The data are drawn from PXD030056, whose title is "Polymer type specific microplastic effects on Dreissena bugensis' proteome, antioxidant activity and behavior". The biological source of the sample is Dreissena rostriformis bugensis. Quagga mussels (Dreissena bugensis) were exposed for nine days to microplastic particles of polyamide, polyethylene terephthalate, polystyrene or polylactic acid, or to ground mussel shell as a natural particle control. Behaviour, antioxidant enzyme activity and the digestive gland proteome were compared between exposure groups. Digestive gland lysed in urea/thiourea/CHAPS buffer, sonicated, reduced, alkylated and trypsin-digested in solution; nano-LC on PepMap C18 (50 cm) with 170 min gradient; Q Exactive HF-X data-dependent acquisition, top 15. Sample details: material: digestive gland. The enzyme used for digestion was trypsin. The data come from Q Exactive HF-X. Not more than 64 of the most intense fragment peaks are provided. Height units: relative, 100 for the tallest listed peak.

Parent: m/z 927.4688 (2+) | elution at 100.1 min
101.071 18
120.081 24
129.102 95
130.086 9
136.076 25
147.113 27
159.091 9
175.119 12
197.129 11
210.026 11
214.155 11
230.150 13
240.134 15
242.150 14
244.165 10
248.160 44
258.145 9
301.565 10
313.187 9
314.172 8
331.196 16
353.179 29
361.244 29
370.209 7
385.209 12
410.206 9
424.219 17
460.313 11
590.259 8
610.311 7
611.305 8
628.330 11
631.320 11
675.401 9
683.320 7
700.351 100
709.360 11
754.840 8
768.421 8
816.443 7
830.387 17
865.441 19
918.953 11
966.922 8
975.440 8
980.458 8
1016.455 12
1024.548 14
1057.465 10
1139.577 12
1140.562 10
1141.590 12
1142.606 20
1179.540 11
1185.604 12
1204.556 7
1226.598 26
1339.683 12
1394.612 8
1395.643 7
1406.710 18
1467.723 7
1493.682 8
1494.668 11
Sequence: KEEQLSDWYSQVITK
ID confidence: 0.99
PTMs: none
Formula: C83H128N20O28
Mass error: +1.3 ppm
Explained intensity: 49%
Cleavages seen: 12 of 14
Source protein: glutamate--tRNA ligase (DPMN_099583, A0A9D4LF73)
Residues: 1119-1133
Precursor neutral mass: 1852.923 Da
Matched peaks:
- 101.071: immonium Q
- 129.102: y1-H2O
- 130.086: y1-NH3
- 136.076: immonium Y
- 147.113: y1
- 159.091: immonium W
- 230.150: a2
- 240.134: b2-H2O
- 248.160: y2
- 258.145: b2
- 361.244: y3
- 460.313: y4
- 590.259: b9 2+
- 610.311: b5-H2O
- 611.305: b5-NH3
- 628.330: b5
- 675.401: y6
- 830.387: b7
- 918.953: precursor-NH3 2+
- 1016.455: b8
- 1024.548: y8
- 1139.577: y9
- 1179.540: b9
- 1226.598: y10
- 1339.683: y11
- 1394.612: b11
- 1467.723: y12
- 1493.682: b12